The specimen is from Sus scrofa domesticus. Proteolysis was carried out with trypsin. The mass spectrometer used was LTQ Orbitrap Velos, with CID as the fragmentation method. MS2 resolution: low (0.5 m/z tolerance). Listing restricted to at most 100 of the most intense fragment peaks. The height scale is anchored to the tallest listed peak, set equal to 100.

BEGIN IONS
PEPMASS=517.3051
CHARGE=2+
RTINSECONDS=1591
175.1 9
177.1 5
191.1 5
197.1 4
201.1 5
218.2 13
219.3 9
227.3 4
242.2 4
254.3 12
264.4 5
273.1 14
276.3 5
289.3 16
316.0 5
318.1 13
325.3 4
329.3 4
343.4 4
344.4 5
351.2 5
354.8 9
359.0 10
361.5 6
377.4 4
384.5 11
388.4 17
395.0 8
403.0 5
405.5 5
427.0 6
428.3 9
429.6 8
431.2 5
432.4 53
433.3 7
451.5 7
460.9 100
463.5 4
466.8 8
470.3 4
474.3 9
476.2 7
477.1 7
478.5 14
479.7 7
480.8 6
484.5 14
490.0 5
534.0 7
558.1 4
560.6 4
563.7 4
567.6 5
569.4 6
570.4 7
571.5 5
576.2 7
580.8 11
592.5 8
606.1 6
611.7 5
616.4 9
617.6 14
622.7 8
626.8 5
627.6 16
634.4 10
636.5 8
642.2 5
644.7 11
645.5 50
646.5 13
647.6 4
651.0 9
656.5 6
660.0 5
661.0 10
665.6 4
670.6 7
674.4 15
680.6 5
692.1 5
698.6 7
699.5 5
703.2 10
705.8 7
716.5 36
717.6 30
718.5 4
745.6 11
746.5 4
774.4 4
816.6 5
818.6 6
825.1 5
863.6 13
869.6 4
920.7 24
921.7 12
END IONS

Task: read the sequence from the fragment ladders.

Precursor m/z 517.3051 at 2+ works out to 1032.596 Da neutral mass.

The y ladder begins at 19.018 (water plus a proton) and is read from the C-terminus:
y2 218.2: +199.2 = a gap that fits A + K/Q (order open)
y3 289.3: +71.1 = A
y4 388.4: +99.1 = V
y6 645.5: +257.1 = a gap that fits A + W, or C(+57.02) + P, or E + K/Q, or R + T (order open)
y7 716.5: +71.0 = A
y8 863.6: +147.1 = F
y9 920.7: +57.1 = G
Mass difference, last y ion to MH+: 112.9 = L/I

From the N-terminus, the b series, with one proton (1.007) as its origin:
b(n) 745.6: +744.6 = residues left unassigned
b(n) 816.6: +71.0 = A
Delta (MH+ - H2O - last b): 199.0 = a gap that fits A + K/Q (order open)

Sequence with mass gaps: LGFA<257.1>VA<199.2>. L is written for L/I.

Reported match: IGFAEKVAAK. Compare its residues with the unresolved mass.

The gap of 257.1 is EK, calculated 257.138.
The gap of 199.2 is AK, calculated 199.132.
Calculated mass 1032.597 Da; observed 1032.596 Da.

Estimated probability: 99%
Marked peaks:
y2: 218.2
y3: 289.3
y7++: 359.0
y4: 388.4
y8++: 432.4
y9++: 460.9
y6: 645.5
y7-H2O: 698.6
y7: 716.5
b7: 745.6
b7 iso1: 746.5
b8: 816.6
y8: 863.6
b9-H2O: 869.6
y9: 920.7
y9 iso1: 921.7